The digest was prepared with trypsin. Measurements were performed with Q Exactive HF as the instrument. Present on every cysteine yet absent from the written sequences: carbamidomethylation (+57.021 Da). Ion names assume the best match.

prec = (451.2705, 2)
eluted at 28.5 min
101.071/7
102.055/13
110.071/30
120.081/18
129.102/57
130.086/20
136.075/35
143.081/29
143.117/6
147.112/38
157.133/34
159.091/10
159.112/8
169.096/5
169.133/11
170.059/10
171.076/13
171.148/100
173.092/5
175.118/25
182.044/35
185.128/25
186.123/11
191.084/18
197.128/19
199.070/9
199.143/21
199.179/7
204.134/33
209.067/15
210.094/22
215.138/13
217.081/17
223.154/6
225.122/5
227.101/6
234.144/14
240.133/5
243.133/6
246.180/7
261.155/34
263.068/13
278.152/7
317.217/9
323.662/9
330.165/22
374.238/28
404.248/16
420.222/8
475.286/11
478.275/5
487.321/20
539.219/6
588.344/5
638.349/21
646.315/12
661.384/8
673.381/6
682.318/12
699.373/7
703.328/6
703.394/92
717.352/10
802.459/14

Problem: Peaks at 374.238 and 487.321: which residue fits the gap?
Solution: A gap of 113.083 fits leucine or isoleucine (L/I), residue mass 113.084.

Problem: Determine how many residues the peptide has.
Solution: Residues: 9.

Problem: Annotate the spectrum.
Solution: 171.148 is a(2), 703.394 is y(7), 129.102 is y(1)-H2O, 147.112 is y(1), 261.155 is y(3), 204.134 is y(2), 374.238 is y(4), 330.165 is internal SEI, 199.143 is b(2), 130.086 is y(1)-NH3, 487.321 is y(5), 802.459 is y(8), 102.055 is imm. E, 186.123 is y(2)-H2O

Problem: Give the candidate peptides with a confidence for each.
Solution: VVSEILGGK, probability 99%